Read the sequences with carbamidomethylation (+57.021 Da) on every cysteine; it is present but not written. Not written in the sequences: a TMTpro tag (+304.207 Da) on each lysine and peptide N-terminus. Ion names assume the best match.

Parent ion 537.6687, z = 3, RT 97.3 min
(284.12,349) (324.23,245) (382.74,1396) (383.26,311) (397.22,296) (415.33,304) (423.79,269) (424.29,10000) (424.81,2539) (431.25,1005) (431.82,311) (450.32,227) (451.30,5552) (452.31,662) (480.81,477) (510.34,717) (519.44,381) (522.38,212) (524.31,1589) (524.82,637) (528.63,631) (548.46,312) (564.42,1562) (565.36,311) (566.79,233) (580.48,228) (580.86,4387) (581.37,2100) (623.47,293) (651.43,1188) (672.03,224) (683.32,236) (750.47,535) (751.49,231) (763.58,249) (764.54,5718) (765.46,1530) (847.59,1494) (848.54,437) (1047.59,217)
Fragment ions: b4²⁺ 382.74; y4²⁺ 424.29; b5²⁺ 431.25; y1 451.30; y1 iso1 452.31; y5²⁺ 480.81; b6²⁺ 524.31; y2 564.42; y2 iso1 565.36; b7²⁺ 580.86; a3 623.47; b3 651.43; y3 750.47; y3 iso1 751.49; b4 764.54; b4 iso1 765.46; y4 847.59; y4 iso1 848.54; b6 1047.59
Best hit: AQFLPWLK
Conf.: 0.99
Modified residues: only the fixed ones
Calculated mass: 1609.9841 Da
Precursor mass error: +0.1 ppm
Intensity explained: 78%
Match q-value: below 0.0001
Neutral mass: 1609.984 Da
Residues the ladder does not order: A1-F3

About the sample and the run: The origin of the sample is Streptomyces formicae. Enzyme: trypsin. Spectra from Orbitrap Eclipse, fragmentation method CID. Fragment tolerance: 0.5 m/z.